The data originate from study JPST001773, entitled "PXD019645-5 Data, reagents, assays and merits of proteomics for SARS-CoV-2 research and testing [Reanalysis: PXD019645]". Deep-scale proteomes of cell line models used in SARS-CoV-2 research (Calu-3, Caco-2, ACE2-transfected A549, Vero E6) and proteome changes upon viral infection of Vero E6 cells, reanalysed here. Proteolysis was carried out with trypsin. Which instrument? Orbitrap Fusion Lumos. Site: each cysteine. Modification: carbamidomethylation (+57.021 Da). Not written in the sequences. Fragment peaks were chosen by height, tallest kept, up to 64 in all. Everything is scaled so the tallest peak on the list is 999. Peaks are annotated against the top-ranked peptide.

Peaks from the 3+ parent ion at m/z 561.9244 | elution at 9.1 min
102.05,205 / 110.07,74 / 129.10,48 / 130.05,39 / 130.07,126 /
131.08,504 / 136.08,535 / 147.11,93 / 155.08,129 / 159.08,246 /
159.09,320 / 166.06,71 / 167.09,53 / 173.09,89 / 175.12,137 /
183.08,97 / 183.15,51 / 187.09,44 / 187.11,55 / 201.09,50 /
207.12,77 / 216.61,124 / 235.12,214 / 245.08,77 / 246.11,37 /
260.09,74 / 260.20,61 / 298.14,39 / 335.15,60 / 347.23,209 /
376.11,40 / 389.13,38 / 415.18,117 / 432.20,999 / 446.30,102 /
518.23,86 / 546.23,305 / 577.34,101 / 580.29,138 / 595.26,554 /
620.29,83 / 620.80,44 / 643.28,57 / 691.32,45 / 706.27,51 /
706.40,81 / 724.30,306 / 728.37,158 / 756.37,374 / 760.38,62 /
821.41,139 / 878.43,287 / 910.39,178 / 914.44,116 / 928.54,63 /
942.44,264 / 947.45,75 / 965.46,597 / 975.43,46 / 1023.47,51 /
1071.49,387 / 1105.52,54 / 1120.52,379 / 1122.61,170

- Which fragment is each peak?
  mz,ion
102.05,a1
110.07,immonium H
136.08,immonium Y
159.09,immonium W
173.09,a2
175.12,y1
183.08,b2-H2O
201.09,b2
207.12,internal-PH-CO
216.61,y3(2+)
235.12,internal-PH
298.14,y4(2+)
335.15,y2
415.18,y3-NH3
432.20,y3
546.23,b5-H2O
595.26,y4
620.29,y9-H2O(2+)
643.28,b6-H2O
724.30,y5
756.37,b7-H2O
760.38,internal-PHPLWE
910.39,y6
942.44,b8-H2O
1023.47,y7
1071.49,b9-H2O
1120.52,y8

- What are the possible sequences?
  EAEPHPLWEYPCR (prob. 0.99)

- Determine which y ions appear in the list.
  y1, y2, y3, y4, y5, y6, y7 and y8.